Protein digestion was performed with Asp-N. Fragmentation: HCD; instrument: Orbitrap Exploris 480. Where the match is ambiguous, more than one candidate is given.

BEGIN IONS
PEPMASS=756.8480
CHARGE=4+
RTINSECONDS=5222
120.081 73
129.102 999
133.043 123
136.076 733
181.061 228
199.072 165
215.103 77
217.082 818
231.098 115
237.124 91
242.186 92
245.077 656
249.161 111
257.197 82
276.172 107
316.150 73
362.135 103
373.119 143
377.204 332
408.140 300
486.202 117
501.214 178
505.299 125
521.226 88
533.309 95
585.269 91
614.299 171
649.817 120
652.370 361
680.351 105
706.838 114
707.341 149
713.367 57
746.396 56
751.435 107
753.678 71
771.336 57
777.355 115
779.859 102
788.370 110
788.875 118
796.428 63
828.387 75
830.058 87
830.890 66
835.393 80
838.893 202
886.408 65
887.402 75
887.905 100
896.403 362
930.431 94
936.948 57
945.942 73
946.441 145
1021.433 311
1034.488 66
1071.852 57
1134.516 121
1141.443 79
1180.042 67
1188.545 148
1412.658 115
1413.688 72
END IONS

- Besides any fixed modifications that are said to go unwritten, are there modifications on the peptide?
  Yes: deamidation on N7, carbamidomethylation on C8, carbamidomethylation on C15 and carbamidomethylation on C16.

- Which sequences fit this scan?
  DEYIKPN[+0.9840]C[+57.0215]IVDTYNC[+57.0215]C[+57.0215]NLVFKKET (high)

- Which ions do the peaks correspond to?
  120.081 is imm F, 133.043 is imm C(cam), 136.076 is imm Y, 215.103 is VD internal, 217.082 is a2, 231.098 is y2-H2O, 242.186 is IK internal, 245.077 is b2, 257.197 is KK internal, 276.172 is FK internal, 316.150 is VDT internal, 373.119 is PN[+0.9840]C[+57.0215] internal, 377.204 is y3, 408.140 is b3, 486.202 is PN[+0.9840]C[+57.0215]I internal, 501.214 is KPN[+0.9840]C[+57.0215] internal, 505.299 is y4, 521.226 is b4, 533.309 is FKKE internal, 585.269 is PN[+0.9840]C[+57.0215]IV internal, 649.817 is y10++, 652.370 is y5, 706.838 is y11++, 707.341 is y11++ isotope, 751.435 is y6, 779.859 is y12-NH3++, 788.370 is y12++, 788.875 is y12++ isotope, 835.393 is y20+++, 838.893 is y13++, 887.402 is y14-H2O++, 887.905 is y14-H2O++ isotope, 896.403 is y14++, 945.942 is y15++, 946.441 is y15++ isotope, 1021.433 is b8, 1134.516 is b9, 1188.545 is y19++, 1412.658 is y11